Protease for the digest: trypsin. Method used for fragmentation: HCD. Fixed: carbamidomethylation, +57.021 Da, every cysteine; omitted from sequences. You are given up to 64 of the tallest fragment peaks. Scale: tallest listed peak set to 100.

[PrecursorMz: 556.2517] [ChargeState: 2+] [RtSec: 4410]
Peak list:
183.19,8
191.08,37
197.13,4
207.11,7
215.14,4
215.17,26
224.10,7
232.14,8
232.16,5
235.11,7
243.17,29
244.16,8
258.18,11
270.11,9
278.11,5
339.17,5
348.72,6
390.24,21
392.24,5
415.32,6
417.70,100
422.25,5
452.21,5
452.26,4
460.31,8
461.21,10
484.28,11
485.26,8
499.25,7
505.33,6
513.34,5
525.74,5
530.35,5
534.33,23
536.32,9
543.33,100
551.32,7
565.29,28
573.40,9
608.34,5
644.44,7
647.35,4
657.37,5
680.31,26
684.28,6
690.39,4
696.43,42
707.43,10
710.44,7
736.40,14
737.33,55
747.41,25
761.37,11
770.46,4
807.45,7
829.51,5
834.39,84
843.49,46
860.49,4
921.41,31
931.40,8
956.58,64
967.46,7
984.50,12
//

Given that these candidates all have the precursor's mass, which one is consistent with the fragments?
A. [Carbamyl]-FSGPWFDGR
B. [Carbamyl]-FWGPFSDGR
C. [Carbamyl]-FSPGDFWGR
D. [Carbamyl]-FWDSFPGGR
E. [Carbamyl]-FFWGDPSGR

Option: C; peptide: [Carbamyl]-FSPGDFWGR. The matched b and y ions number 8 for A, 4 for B, 10 for C, 4 for D and 4 for E.

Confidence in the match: confident
Fragment assignments: 191.08 b1, 232.14 y2, 270.11 int(PGD), 278.11 b2, 417.70 y7^2, 452.21 y8-H2O^2, 461.21 y8^2, 565.29 y4, 680.31 y5, 737.33 y6, 834.39 y7, 921.41 y8